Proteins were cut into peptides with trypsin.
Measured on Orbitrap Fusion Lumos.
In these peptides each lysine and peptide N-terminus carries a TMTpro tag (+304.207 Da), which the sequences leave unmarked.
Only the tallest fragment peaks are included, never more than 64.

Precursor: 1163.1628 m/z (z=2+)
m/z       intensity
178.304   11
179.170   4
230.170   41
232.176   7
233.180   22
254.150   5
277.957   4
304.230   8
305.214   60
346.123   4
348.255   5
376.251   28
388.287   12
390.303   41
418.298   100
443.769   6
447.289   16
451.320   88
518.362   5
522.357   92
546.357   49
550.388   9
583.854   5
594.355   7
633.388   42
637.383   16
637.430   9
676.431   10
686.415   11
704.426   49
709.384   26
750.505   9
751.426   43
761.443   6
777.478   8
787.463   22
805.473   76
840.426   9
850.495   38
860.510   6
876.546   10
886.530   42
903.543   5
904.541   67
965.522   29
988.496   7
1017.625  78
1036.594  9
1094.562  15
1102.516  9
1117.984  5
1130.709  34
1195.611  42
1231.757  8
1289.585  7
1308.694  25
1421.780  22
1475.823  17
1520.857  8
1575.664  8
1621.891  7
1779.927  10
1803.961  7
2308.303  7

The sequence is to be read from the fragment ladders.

The precursor m/z of 1163.1628 at charge 2+ translates to a neutral mass of 2324.311 Da.

y series, C-terminal residue first, counted from water plus a proton (19.018):
y1 451.320: +432.302 = K(+304.21)
y2 522.357: +71.037 = A
y3 637.383: +115.026 = D
y4 751.426: +114.043 = N
y5 850.495: +99.069 = V
y6 965.522: +115.027 = D
y7 1094.562: +129.040 = E
y8 1195.611: +101.049 = T
y9 1308.694: +113.083 = L/I
y10 1421.780: +113.086 = L/I
y11 1520.857: +99.077 = V
y12 1621.891: +101.034 = T
Spacing between the final y ion and MH+: 703.43 = an unassigned stretch

b series, read from the N-terminus, beginning at a proton (1.007):
b1 418.298: +417.291 = L/I with the terminal +304.21
b2 546.357: +128.059 = Q
b3 633.388: +87.031 = S
b4 704.426: +71.038 = A
b5 805.473: +101.047 = T
b6 904.541: +99.068 = V
b7 1017.625: +113.084 = L/I
b8 1130.709: +113.084 = L/I
b9 1231.757: +101.048 = T
b11 1475.823: +244.066 = a gap, perhaps D + E
b? 1803.961: +328.138 = an unassigned stretch
Step from the last b ion to MH+ less water: 503.35 = a gap, perhaps A + K(+304.21)

Answer: the peptide is IQSATVLLTEDVNDAK, with calculated mass 2324.308 Da. Note that the steps do not separate L from I.

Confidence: 0.99
Assigned peaks: {"305.21": "whole tag", "346.12": "int. TED", "390.30": "a1", "418.30": "b1", "451.32": "y1", "518.36": "a2", "522.36": "y2", "546.36": "b2", "633.39": "b3", "637.38": "y3", "676.43": "a4", "686.42": "b4-H2O", "704.43": "b4", "751.43": "y4", "777.48": "a5", "787.46": "b5-H2O", "805.47": "b5", "850.50": "y5", "876.55": "a6", "886.53": "b6-H2O", "904.54": "b6", "965.52": "y6", "1017.63": "b7", "1094.56": "y7", "1130.71": "b8", "1195.61": "y8", "1231.76": "b9", "1308.69": "y9", "1421.78": "y10", "1475.82": "b11", "1520.86": "y11", "1621.89": "y12", "1803.96": "b14"}